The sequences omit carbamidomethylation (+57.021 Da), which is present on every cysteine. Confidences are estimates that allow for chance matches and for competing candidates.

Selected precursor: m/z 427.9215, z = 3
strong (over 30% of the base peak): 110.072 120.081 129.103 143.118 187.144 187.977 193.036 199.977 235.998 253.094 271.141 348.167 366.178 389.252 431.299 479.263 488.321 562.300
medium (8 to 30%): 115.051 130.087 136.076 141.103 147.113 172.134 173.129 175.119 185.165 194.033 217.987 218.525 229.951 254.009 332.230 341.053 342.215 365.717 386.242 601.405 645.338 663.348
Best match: HDLLTTLVK[GG]K
How sure: almost certain
Elemental formula: C57H100N16O17 | Calculated monoisotopic mass: 1280.7452 Da | Bond coverage: 7 of 9 | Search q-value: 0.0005 | Protein: Centrosomal protein of 95 kDa (CEP95, Q96GE4) | Location: 622-631 | Species: Homo sapiens
Annotation:
110.072	imm(H)
129.103	y1-H2O
130.087	y1-NH3
147.113	y1
253.094	b2
342.215	int(VK[GG])
348.167	b3-H2O
366.178	b3
389.252	y2
479.263	b4
488.321	y3
562.300	b5-H2O
601.405	y4
663.348	b6-H2O

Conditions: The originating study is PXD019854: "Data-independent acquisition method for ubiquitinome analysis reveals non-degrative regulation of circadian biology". The sample was taken from Homo sapiens. Sample conditions: strain: U2OS; material: cells; treatment: MG132 (proteasome inhibitor); dose: 10 µM; time: 4 h; medium: DMEM with 10% fetal bovine serum; extract: diGly (K-ε-GG) antibody enrichment; fraction: pool P2. The peptides result from digestion with trypsin. Fragmentation was carried out by HCD, with Q Exactive as the instrument.